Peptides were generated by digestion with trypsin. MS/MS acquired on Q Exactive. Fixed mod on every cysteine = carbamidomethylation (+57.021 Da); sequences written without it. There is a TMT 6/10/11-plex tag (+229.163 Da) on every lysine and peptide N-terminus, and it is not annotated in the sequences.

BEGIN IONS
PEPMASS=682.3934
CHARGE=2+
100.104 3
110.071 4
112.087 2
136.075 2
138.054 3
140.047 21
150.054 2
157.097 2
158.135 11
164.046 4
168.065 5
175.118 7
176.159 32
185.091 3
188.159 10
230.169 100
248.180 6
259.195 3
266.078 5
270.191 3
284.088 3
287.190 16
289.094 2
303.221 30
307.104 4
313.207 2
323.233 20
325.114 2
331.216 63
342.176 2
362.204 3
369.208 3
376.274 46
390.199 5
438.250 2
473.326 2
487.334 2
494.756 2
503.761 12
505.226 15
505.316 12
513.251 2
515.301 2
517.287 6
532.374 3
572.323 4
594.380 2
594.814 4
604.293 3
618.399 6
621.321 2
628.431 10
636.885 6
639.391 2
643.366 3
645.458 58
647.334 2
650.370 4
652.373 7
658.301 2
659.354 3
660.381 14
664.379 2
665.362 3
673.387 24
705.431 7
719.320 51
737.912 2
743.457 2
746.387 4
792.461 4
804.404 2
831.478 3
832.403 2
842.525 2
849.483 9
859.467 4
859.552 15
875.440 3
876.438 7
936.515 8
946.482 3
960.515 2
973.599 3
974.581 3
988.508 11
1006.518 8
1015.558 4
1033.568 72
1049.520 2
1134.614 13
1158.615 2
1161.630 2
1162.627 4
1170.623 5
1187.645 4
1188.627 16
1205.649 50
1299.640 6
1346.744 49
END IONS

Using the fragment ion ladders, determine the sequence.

The neutral mass of the precursor (m/z 682.3934, 2+) is 1362.772 Da.

Take water plus a proton (19.018) as the start and read the y series from the C-terminus:
y1 376.274: +357.256 = K(+229.16)
y2 505.316: +129.042 = E
y3 618.399: +113.083 = L/I
y4 705.431: +87.032 = S
y5 792.461: +87.030 = S
y6 849.483: +57.022 = G
y7 936.515: +87.032 = S
y8 1033.568: +97.053 = P
Intact peptide (MH+) less the final y ion: 330.21 = T with the terminal +229.16

b series, read from the N-terminus, starting from a proton (1.007):
b1 331.216: +330.209 = T with the terminal +229.16
b3 515.301: +184.085 = tentatively P + S, order unknown
b4 572.323: +57.022 = G
b5 659.354: +87.031 = S
b6 746.387: +87.033 = S
b7 859.467: +113.080 = L/I
b8 988.508: +129.041 = E
From the last b ion up to MH+ less water: 357.26 = K(+229.16)

Result: TPSGSSLEK, 1362.776 Da (calculated). The steps do not tell L from I, so the letters chosen there are not shown by the ladders.

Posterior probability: 99%
Fragment assignments: 376.274 y1, 505.316 y2, 618.399 y3, 705.431 y4, 792.461 y5, 849.483 y6, 936.515 y7, 1033.568 y8, 517.287 y8++, 331.216 b1, 515.301 b3, 572.323 b4, 659.354 b5, 746.387 b6, 859.467 b7, 988.508 b8, 831.478 y6-H2O, 1015.558 y8-H2O, 303.221 a1, 960.515 a8, 673.387 prec-H2O++, 230.169 intact tag